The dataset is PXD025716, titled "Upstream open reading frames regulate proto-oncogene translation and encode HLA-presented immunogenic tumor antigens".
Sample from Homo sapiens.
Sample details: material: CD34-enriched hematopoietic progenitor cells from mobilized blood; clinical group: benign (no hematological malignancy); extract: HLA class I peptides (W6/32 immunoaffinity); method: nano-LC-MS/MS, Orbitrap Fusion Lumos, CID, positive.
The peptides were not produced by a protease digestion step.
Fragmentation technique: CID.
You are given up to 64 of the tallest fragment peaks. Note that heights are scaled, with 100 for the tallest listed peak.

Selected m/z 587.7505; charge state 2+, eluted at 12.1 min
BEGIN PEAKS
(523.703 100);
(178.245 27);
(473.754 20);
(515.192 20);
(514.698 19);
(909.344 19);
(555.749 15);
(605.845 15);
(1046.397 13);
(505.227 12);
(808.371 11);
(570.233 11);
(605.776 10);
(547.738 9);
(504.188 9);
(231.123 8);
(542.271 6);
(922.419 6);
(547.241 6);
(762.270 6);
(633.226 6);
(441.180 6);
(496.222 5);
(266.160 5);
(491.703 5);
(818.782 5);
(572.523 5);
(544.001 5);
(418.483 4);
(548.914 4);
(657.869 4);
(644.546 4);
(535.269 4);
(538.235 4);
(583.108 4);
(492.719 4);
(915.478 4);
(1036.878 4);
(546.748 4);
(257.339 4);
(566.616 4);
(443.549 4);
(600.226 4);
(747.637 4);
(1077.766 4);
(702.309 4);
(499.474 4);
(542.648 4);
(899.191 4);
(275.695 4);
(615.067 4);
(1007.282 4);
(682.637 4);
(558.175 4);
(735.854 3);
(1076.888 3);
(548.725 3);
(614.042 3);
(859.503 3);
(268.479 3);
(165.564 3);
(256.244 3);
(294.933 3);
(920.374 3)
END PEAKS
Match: KHFEEHNSM[+15.9949], probability 0.99
Chemical formula: C49H71N15O17S; Precursor mass error: -0.7 ppm; Backbone bonds with an ion: 8 of 8; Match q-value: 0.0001; Protein's organism: Homo sapiens; Observed mass: 1173.486 Da; Order taken from the database: none
Fragment ions: 504.188 [y4] | 633.226 [y5] | 762.270 [y6] | 909.344 [y7] | 1046.397 [y8] | 523.703 [y8++] | 266.160 [b2] | 542.271 [b4] | 808.371 [b6] | 922.419 [b7] | 505.227 [b8++] | 491.703 [y8-CH4SO++] | 514.698 [y8-H2O++] | 515.192 [y8-NH3++] | 496.222 [b8-H2O++] | 555.749 [parent-CH4SO++]